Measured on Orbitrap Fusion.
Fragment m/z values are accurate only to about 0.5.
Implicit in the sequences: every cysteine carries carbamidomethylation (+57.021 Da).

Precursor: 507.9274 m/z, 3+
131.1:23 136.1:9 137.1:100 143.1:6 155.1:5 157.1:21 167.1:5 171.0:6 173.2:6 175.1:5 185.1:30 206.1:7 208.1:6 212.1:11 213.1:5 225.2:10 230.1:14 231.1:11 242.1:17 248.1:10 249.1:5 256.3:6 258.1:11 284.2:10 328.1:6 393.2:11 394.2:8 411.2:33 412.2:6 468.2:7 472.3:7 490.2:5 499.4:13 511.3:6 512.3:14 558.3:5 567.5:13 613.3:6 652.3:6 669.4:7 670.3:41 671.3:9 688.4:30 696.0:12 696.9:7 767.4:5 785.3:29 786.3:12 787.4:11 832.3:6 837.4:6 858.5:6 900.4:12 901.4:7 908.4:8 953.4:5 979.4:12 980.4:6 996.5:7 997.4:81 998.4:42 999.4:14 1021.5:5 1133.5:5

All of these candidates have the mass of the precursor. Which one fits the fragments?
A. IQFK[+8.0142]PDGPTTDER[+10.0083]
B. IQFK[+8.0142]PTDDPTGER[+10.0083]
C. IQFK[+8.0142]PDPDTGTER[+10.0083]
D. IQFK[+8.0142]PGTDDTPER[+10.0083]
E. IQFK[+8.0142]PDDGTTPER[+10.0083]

Option E, IQFK[+8.0142]PDDGTTPER[+10.0083].

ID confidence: firm, 99%
Interpreted peaks: y1-H2O = 167.1; y1 = 185.1; y3++ = 206.1; b2-NH3 = 225.2; b2 = 242.1; y7++ or y3-H2O = 393.2; y3 = 411.2; y3 isotope = 412.2; y9-H2O++ = 490.2; y9++ = 499.4; y4 = 512.3; y10-H2O++ = 558.3; y10++ = 567.5; y5 = 613.3; y6-H2O = 652.3; b12++ = 669.4; y6 = 670.3; y6 isotope = 671.3; y12-H2O++ = 696.0; y7-H2O = 767.4; y7 = 785.3; y7 isotope = 786.3; y8 = 900.4; y8 isotope = 901.4; y9-H2O = 979.4; y9 = 997.4; y9 isotope = 998.4; y10 = 1133.5